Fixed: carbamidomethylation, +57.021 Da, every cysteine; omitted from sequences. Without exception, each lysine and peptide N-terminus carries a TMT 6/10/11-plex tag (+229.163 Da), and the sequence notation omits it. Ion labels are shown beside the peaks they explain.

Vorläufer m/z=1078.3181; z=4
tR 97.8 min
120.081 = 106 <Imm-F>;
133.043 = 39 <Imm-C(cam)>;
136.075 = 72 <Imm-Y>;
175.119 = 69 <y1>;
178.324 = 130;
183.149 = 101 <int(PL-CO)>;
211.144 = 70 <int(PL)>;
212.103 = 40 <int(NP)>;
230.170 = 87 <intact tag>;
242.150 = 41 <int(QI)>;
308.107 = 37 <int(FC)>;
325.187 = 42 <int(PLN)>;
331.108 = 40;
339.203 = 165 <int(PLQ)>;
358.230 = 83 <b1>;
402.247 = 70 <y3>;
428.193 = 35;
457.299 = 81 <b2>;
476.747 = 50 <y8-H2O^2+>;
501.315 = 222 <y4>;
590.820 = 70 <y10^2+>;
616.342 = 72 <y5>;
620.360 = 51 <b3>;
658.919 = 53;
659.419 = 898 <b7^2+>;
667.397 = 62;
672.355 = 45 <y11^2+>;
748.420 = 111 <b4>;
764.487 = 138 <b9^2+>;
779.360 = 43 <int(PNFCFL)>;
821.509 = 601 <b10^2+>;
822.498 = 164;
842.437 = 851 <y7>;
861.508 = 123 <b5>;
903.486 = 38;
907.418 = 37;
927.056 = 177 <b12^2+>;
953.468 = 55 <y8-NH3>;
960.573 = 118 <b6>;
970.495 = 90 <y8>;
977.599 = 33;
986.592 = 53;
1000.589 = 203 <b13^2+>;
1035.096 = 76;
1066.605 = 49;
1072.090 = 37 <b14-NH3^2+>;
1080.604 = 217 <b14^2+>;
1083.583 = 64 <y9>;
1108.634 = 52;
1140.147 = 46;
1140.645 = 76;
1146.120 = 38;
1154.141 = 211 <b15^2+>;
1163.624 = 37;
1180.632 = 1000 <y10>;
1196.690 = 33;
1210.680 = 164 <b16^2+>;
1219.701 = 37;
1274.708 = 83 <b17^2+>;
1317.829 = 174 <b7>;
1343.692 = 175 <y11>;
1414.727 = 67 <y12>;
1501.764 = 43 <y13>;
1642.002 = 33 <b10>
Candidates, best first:
1) QVYQIVKPLNPNFCFLQCTSAYPLQPEDVNLR | 99%
PTMs: only the fixed ones | Formula: C190[13C]8H307N47[15N]2O54S2 | Error: -0.0 ppm | Source protein: N-acetylneuraminate-9-phosphate synthase (NANS, Q9NR45) | Location: 167-198 | Organism: Homo sapiens

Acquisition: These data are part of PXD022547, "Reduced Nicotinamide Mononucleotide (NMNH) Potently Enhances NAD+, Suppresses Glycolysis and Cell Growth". Sample source (organism): Homo sapiens. The sample: material: cultured cells. The digestion used trypsin. Instrument = Orbitrap Fusion Lumos; fragmentation = HCD.